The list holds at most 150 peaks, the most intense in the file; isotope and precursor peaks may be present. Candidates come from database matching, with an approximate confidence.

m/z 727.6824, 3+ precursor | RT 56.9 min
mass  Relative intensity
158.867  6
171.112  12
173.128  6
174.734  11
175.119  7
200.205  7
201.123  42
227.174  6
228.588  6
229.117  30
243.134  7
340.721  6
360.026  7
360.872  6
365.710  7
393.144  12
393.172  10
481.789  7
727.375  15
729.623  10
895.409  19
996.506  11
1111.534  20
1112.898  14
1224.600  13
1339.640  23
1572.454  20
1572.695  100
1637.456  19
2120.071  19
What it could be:
1) VEGGAGEEIDLDAGLDAHLDGK (60%)
2) anything else (40%)
Neutral mass: 2180.025 Da
Assigned peaks: 996.506 [y10], 1111.534 [y11 +D], 1339.640 [y13 +DL], 229.117 [b2 +VE], 201.123 [a2]

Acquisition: The material is from Schistosoma mansoni. Sample details: material: esophageal fragment of adult worm; time: adult, 45 days after mouse infection. Proteins were cut into peptides with trypsin. MS used: Q Exactive HF.